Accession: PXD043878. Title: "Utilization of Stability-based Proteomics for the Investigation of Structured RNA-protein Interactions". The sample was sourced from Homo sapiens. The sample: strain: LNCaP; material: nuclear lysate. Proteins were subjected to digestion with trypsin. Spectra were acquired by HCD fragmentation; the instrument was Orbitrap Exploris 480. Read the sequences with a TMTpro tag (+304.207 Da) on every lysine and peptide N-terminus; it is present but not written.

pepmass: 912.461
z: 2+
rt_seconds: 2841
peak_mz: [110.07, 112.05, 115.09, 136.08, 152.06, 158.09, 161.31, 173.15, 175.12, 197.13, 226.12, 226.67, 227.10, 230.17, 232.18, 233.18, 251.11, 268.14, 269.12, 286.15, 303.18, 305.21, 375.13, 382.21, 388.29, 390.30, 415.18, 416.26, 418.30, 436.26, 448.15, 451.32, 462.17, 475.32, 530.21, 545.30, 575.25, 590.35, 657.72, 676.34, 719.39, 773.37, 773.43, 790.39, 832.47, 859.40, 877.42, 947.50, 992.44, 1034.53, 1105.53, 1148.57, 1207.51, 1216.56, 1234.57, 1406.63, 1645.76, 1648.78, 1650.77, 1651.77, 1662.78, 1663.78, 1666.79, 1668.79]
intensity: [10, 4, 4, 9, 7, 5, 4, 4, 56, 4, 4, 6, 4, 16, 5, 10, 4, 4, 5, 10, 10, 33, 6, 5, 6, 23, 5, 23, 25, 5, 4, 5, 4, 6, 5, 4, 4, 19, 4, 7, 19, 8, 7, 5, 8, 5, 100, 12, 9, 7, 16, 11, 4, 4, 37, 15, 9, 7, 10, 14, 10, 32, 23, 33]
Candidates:
* IGDELDSNMELQR: 99%
Modifications: only the fixed ones | Calculated monoisotopic mass: 1822.9056 Da | Matched intensity: 64% | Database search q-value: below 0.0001 | Species: Homo sapiens | Precursor neutral mass: 1822.907 Da
What each peak is: 877.42 (y7); 175.12 (y1); 1234.57 (y10); 305.21 (whole tag); 418.30 (b1); 390.30 (a1); 416.26 (y3); 719.39 (b4); 590.35 (b3); 1105.53 (y9); 1406.63 (y12); 947.50 (b6); 1148.57 (b8); 303.18 (y2); 286.15 (y2-NH3); 992.44 (y8); 832.47 (b5); 773.37 (y6-NH3); 676.34 (y5); 1034.53 (b7); 375.13 (int(NME)); 475.32 (b2); 790.39 (y6); 158.09 (y1-NH3); 415.18 (int(GDEL)); 859.40 (y7-H2O); 1216.56 (y10-H2O); 448.15 (int(DSNM)); 462.17 (int(SNME)); 545.30 (y4)